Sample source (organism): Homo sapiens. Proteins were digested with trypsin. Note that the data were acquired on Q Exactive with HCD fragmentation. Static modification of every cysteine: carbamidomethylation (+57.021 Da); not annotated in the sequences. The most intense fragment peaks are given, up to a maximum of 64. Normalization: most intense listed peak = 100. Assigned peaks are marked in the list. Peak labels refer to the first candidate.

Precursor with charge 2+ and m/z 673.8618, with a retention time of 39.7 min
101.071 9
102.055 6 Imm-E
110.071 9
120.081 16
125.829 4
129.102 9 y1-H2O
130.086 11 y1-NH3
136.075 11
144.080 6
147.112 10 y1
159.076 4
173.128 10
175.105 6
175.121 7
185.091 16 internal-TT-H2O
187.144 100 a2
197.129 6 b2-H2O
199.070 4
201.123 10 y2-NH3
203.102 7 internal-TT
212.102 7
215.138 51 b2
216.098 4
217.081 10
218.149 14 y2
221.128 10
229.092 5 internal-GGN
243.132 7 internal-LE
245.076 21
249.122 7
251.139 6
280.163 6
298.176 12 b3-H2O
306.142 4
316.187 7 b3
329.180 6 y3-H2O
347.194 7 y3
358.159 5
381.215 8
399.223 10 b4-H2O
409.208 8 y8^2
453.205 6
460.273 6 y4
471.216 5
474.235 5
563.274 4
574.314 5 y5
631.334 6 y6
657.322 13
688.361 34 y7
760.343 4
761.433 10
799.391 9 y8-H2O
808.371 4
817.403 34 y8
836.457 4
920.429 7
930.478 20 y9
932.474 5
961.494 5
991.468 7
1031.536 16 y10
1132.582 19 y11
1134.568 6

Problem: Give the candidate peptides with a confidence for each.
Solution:
1. TLTTLEGGNLEAK, firm, 99%

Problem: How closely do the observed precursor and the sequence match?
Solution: The mass error is +0.1 ppm, as the calculated m/z is 673.8617.

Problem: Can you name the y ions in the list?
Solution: y1, y2, y3, y4, y5, y6, y7, y8, y9, y10 and y11.

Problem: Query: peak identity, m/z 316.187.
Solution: m/z: 316.187 | Ion: b3 | Description: the first 3 residues (TLT), charge 1+

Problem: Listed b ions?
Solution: b2 and b3.